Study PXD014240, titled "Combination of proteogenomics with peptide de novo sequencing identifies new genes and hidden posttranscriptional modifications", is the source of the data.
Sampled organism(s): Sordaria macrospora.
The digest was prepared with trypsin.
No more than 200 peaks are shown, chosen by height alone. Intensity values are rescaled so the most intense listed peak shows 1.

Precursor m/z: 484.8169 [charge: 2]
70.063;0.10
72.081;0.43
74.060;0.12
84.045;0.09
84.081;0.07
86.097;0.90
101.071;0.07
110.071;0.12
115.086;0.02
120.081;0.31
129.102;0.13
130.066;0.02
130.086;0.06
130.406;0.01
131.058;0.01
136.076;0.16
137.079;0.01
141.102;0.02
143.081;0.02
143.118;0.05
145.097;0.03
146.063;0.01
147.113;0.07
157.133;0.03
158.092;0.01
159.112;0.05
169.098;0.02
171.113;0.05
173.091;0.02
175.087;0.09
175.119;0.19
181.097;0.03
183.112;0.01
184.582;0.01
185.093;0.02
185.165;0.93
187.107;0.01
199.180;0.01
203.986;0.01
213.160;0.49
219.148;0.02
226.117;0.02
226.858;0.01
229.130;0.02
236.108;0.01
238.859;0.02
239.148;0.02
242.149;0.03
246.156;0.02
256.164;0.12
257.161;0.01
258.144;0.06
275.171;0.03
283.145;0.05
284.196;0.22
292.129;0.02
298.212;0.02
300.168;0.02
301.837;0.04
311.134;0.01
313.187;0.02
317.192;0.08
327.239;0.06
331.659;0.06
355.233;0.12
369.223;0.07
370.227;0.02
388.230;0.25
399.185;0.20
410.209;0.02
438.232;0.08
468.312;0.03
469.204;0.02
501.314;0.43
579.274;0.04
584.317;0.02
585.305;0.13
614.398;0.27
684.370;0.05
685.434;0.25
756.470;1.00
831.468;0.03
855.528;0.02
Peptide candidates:
* LVAAILAAAR | 99%
Elemental formula: C44H81N13O11
Theoretical neutral mass: 967.6179 Da
Matched intensity: 68%
Backbone bonds with an ion: 8 of 9
Source protein: Non-structural maintenance of chromosomes element 1 homolog (SMACR_00743, A0A8S9A1S7)
Location: 38-47
Organism: Sordaria macrospora
Observed mass: 967.619 Da
Residues the ladder does not order: L1-V2
Peak assignments:
y1	175.119
y2	246.156
y3	317.192
y4	388.230
y5	501.314
y6	614.398
y7	685.434
y8	756.470
b2	213.160
b3	284.196
b4	355.233
b5	468.312
y1-17	158.092
y2-17	229.130
y3-17	300.168
a2	185.165
a4	327.239
internal-AA-28	115.086
internal-AA	143.081
internal-VA-28	143.118
internal-VA	171.113
internal-VAA	242.149
internal-AAI	256.164
internal-AIL	298.212
Imm-V	72.081
Imm-L/I	86.097